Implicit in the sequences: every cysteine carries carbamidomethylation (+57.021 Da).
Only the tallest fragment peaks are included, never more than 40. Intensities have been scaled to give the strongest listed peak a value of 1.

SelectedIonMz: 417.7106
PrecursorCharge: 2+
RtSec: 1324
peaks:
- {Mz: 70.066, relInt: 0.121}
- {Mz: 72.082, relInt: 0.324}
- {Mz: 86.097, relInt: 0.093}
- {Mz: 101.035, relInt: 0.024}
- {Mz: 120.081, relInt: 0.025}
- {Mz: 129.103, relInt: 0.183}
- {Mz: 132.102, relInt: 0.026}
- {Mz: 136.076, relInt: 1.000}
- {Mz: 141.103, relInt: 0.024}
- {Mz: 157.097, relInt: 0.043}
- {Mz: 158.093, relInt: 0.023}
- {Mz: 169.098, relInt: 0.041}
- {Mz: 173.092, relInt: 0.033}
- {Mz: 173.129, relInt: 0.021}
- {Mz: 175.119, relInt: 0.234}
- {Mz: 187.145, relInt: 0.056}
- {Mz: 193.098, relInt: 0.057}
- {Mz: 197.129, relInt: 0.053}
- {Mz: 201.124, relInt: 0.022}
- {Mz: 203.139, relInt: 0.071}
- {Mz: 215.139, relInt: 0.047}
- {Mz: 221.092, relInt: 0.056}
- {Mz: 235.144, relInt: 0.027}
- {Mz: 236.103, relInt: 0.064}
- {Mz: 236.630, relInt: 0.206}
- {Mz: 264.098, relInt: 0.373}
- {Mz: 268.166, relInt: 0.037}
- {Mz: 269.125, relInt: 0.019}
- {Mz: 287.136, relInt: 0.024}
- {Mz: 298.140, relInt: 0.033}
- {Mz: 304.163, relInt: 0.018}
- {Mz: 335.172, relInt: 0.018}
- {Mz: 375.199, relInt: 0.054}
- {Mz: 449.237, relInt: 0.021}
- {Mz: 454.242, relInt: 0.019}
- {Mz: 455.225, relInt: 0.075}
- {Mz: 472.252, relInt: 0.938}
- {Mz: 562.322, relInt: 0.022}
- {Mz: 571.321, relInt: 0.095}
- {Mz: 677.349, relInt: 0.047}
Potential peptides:
- [Carbamyl]-GYVPAER | strong, 85%
Modified residues: carbamylation on the N-terminus; Chemical formula: C36H55N11O12; Calculated mass: 833.4032 Da; Error: +4.2 ppm; From protein: DNA-directed RNA polymerase subunit alpha (rpoA, A0A0S4KU95); Location: 168-174; Protein's organism: Candidatus Nitrospira; Neutral mass: 833.407 Da
Peak identities: 175.119 = y1; 304.163 = y2; 375.199 = y3; 472.252 = y4; 236.630 = y4(2+); 571.321 = y5; 101.035 = b1; 264.098 = b2; 158.093 = y1-NH3; 287.136 = y2-NH3; 454.242 = y4-H2O; 455.225 = y4-NH3; 236.103 = a2; 335.172 = a3; 141.103 = int. PA-CO; 169.098 = int. PA; 197.129 = int. VP; 268.166 = int. VPA; 298.140 = int. PAE; 70.066 = imm P; 72.082 = imm V; 136.076 = imm Y

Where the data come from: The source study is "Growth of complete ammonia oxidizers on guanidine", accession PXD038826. Material from Candidatus Nitrospira inopinata was analysed. Proteomics of the comammox bacterium Nitrospira inopinata grown on guanidine or ammonium as sole substrate. The design compares protein expression between the two substrate treatments, with replicate cultures. Peptides were generated by digestion with trypsin. Fragmentation: HCD; instrument: Q Exactive HF.